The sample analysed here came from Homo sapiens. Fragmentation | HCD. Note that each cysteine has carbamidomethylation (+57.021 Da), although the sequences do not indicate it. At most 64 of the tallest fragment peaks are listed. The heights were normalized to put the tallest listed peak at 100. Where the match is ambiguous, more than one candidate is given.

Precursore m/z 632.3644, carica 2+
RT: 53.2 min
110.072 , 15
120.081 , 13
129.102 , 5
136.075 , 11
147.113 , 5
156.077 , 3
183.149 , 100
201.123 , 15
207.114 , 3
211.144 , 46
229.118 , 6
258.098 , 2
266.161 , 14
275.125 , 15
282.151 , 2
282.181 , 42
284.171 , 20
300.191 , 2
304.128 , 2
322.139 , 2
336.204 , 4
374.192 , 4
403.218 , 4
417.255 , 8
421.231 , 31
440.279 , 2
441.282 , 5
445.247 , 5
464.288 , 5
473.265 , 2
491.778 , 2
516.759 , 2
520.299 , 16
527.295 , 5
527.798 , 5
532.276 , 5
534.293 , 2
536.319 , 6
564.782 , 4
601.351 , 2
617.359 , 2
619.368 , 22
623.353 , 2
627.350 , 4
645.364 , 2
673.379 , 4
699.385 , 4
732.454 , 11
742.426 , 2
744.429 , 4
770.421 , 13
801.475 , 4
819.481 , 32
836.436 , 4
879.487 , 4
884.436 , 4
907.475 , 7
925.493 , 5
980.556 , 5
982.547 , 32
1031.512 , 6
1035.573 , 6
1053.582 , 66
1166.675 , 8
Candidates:
- PIAYSIVVHHK (high)
Modified residues: none
Intensity explained: 83%
Cleavages seen: 10 of 10
Protein match: Beta-1,3-galactosyl-O-glycosyl-glycoprotein beta-1,6-N-acetylglucosaminyltransferase (GCNT1, Q02742)
Position in protein: 122-132
Taxon: Homo sapiens
Measured neutral mass: 1262.714 Da
Residues whose order the peaks leave open: none
Marked peaks:
mz,ion
110.072,immonium H
129.102,y1-H2O+
136.075,immonium Y
147.113,y1+
183.149,a2+
201.123,int. SI
211.144,b2+
266.161,y2-H2O+
275.125,int. HH
282.181,b3+
284.171,y2+
300.191,int. SIV
304.128,int. AYS-H2O
322.139,int. AYS
336.204,int. VVH
374.192,int. VHH
403.218,y3-H2O+
421.231,y3+
445.247,b4+
473.265,int. VVHH
491.778,y8++
520.299,y4+
527.295,y9++
527.798,y9++ isotope
532.276,b5+
619.368,y5+
623.353,p-H2O++
627.350,b6-H2O+
645.364,b6+
732.454,y6+
744.429,b7+
801.475,y7-H2O+
819.481,y7+
980.556,b9+
982.547,y8+
1035.573,y9-H2O+
1053.582,y9+
1166.675,y10+